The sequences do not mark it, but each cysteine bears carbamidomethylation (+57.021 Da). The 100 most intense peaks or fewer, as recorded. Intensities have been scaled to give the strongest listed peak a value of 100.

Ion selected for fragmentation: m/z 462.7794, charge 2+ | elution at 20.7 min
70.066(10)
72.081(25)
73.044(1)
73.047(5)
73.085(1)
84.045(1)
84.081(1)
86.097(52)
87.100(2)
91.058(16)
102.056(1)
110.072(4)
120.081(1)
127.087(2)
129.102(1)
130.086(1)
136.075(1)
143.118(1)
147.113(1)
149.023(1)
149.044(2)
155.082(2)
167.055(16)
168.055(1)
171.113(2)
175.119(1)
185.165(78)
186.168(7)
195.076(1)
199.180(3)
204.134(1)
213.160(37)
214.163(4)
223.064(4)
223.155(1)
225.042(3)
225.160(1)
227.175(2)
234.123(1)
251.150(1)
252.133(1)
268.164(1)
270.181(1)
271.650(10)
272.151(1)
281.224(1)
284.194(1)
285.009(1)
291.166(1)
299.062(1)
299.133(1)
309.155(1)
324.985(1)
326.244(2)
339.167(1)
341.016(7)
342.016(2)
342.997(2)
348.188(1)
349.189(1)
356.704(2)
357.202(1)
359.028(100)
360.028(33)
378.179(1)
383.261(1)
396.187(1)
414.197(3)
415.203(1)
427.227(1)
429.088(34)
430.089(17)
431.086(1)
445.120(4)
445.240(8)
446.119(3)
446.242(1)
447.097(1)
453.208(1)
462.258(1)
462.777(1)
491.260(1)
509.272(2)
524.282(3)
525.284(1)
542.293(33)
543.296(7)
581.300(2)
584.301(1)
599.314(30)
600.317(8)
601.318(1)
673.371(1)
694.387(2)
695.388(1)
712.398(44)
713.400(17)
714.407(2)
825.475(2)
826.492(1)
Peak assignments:
y1 +K: 147.113
y2 +G: 204.134
y3 +S: 291.166
y4 +G: 348.188
y5 +P: 445.240
y6 +P: 542.293
y6++: 271.650
y7 +G: 599.314
y8 +L: 712.398
y8++: 356.704
y9 +I: 825.475
b2 +VI: 213.160
b3 +L: 326.244
b4 +G: 383.261
y1-H2O: 129.102
y1-NH3: 130.086
y5-H2O: 427.227
y6-H2O: 524.282
y7-H2O: 581.300
y8-H2O: 694.387
a2: 185.165
precursor++: 462.777
int. GP-CO: 127.087
int. LG-CO: 143.118
int. GP: 155.082
int. LG: 171.113
int. IL-CO: 199.180
int. IL: 227.175
int. GPP: 252.133
int. LGP: 268.164
int. PGSG: 299.133
int. GPPG: 309.155
int. PPGS: 339.167
int. PPGSG: 396.187
immonium P: 70.066
immonium V: 72.081
immonium K-NH3: 84.081
immonium L/I: 86.097
immonium V isotope: 73.085
immonium L/I isotope: 87.100
a2 isotope: 186.168
b2 isotope: 214.163
y6++ isotope: 272.151
y4 isotope: 349.189
y8++ isotope: 357.202
y5 isotope: 446.242
y6-H2O isotope: 525.284
y6 isotope: 543.296
y7 isotope: 600.317
y7 2nd isotope: 601.318
y8-H2O isotope: 695.388
y8 isotope: 713.400
y8 2nd isotope: 714.407
Possible peptides:
1) VILGPPGSGK	0.99
Modified residues: none
Error: +0.2 ppm
Matched intensity: 60%
Cleavages seen: 9 of 9
From protein: Adenylate kinase 4, mitochondrial (AK4, P27144)
Precursor neutral mass: 923.544 Da
Order not shown by the fragments: none

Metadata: The sample originates from Homo sapiens. Conditions of this sample: run type: fraction series; strain: Hep3B; material: cells; health: hepatocellular carcinoma; method: Q Exactive, data-dependent LC-MS/MS; fraction: fraction 9. Fragmentation mode: HCD.